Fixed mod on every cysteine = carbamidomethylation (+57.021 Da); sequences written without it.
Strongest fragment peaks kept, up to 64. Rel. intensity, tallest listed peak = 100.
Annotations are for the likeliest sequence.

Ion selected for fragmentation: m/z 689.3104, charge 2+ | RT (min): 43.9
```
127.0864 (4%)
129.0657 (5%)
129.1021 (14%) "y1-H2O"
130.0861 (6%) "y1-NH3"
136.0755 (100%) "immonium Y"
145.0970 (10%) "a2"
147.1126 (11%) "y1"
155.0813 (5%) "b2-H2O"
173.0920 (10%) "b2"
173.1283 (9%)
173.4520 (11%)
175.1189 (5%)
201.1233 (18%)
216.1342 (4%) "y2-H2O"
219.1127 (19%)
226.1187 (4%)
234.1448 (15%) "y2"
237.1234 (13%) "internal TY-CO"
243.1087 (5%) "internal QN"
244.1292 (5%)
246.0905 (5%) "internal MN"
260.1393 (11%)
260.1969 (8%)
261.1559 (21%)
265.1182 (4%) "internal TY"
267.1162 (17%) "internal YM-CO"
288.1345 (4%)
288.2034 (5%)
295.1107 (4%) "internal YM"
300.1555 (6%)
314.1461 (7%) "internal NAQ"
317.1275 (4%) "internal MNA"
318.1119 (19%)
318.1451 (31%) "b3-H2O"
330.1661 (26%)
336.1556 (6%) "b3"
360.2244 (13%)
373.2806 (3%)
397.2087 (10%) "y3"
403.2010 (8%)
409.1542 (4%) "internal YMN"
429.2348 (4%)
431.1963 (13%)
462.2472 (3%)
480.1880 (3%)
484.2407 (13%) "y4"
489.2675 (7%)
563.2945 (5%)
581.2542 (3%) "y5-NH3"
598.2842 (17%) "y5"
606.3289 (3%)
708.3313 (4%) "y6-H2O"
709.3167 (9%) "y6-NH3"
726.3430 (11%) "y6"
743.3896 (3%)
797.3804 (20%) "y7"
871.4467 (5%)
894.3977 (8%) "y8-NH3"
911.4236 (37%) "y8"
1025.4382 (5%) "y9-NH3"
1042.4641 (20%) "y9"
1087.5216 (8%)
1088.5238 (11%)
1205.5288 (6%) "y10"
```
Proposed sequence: ATYMNAQNSYSK, almost certain
PTMs: none
Elemental formula: C58H88N16O21S
Mass error: +2.3 ppm
Matched intensity: 62%
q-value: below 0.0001
Species: Fusobacterium nucleatum
Measured neutral mass: 1376.606 Da

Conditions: Species sampled: Fusobacterium nucleatum subsp. nucleatum ATCC 23726. Digested with trypsin. Acquired on Orbitrap Fusion with HCD.